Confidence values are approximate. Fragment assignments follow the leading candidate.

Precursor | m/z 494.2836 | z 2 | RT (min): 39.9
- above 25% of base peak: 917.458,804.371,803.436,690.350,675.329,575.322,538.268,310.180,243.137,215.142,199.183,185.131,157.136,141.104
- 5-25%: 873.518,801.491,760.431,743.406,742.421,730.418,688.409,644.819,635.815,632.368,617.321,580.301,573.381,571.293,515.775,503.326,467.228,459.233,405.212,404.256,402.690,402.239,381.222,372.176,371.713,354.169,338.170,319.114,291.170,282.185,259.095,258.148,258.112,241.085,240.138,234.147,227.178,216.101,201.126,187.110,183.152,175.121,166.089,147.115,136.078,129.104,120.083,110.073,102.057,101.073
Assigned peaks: 147.115 = y1, 291.170 = y3, 405.212 = y4, 575.322 = y6, 690.350 = y7, 803.436 = y8, 185.131 = b2, 129.104 = y1-H2O, 187.110 = y2-NH3, 157.136 = a2
Peptide: AIIDGLNSGK - 99%
Formula: C42H74N12O15; Monoisotopic mass: 986.5397 Da; Mass error: +13.1 ppm; Backbone bonds with an ion: 6 of 9; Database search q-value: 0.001; Observed mass: 986.553 Da

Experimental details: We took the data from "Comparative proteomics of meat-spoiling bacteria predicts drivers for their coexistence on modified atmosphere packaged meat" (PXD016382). Peptides were generated by digestion with trypsin. Setup: Q Exactive HF-X, HCD.